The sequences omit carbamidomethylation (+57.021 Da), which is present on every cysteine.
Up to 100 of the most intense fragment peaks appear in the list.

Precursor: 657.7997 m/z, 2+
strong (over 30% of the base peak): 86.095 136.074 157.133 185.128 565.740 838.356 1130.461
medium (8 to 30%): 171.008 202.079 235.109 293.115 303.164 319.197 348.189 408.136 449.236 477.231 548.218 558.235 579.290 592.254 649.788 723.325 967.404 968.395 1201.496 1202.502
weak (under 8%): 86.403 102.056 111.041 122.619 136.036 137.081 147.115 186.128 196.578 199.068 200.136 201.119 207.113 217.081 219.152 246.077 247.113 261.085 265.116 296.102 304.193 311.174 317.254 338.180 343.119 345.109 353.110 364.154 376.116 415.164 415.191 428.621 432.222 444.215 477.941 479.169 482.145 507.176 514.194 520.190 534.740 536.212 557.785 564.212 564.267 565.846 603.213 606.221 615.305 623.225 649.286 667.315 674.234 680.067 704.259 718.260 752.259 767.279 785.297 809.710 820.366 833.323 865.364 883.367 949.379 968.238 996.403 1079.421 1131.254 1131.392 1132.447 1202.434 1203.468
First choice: IAYEDGSEMTAK
Match probability: 99%
Runners-up: n/a
Modifications: none; Precursor error: +3.0 ppm; Protein match: Uncharacterized protein (HFX_2289, I3R6W6); Protein positions: 27-38; Observed mass: 1313.585 Da; Order taken from the database: T10-A11
Matched peaks: 86.10 Imm-L/I, 136.07 Imm-Y, 147.12 y1+, 157.13 a2+, 185.13 b2+, 201.12 y2-NH3+, 207.11 internal AY-CO, 217.08 internal SE, 235.11 internal AY, 265.12 internal YE-CO, 293.12 internal YE, 319.20 y3+, 348.19 b3+, 408.14 internal YED, 432.22 y4-H2O+, 449.24 a4+, 477.23 b4+, 564.27 a5+, 565.74 y10++, 579.29 y5+, 592.25 b5+, 649.29 b6+, 723.33 y7+, 820.37 y8-H2O+, 838.36 y8+, 865.36 b8+, 949.38 y9-H2O+, 967.40 y9+, 968.40 a9+, 996.40 b9+, 1079.42 b10-H2O+, 1130.46 y10+, 1201.50 y11+, 1202.50 y11+ isotope

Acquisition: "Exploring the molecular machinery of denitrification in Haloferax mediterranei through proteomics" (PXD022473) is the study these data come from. Sample species: Haloferax mediterranei ATCC 33500. The sample: strain: R-4 (ATCC 33500); material: membrane fraction (detergent micelles); genotype: wild type; treatment: anaerobic with 50 mM nitrate (denitrifying); time: 6 days anaerobic incubation; medium: 20% salt water with 0.5% yeast extract; extract: Triton X-100 solubilised membrane proteins; method: reversed-phase peptide LC, positive ESI QTOF, Auto MS/MS. The digestion used trypsin. Fragmentation = CID.